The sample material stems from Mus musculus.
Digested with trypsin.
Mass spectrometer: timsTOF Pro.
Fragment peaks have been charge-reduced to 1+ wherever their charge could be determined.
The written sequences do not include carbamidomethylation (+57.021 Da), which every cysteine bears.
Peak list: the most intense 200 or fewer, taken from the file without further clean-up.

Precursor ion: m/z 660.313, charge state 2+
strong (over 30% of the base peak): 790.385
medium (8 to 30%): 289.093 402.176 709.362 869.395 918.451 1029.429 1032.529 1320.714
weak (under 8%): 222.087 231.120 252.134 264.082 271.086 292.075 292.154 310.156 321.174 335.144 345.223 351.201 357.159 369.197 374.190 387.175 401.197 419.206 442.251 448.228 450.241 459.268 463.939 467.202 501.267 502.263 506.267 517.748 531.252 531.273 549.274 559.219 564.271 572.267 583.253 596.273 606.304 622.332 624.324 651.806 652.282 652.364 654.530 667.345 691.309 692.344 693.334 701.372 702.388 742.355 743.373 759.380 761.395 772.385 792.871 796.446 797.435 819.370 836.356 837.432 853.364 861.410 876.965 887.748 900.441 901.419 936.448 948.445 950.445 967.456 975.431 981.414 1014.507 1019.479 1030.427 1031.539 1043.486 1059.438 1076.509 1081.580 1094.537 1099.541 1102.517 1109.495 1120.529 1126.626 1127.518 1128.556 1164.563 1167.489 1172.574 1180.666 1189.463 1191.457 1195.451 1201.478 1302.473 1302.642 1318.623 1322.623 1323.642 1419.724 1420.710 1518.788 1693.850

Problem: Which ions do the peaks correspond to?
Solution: 271.086 b2-H2O, 289.093 b2, 335.144 y2, 374.190 a3, 387.175 y7-NH3^2, 402.176 b3, 448.228 y3, 531.273 y4-H2O, 549.274 y4, 606.304 y5, 651.806 precursor-NH3^2, 693.334 y6, 772.385 y7-H2O, 790.385 y7, 900.441 y8-H2O, 901.419 y8-NH3, 918.451 y8, 967.456 b9-H2O, 1014.507 y9-NH3, 1031.539 y9, 1127.518 b10-H2O

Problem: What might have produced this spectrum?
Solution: CQIQPSGTLCR, probability 99%

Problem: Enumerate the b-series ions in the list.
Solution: b2 and b3.

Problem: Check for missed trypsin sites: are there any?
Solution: Zero missed sites.

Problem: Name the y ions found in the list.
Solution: y2, y3, y4, y5, y6, y7, y8 and y9.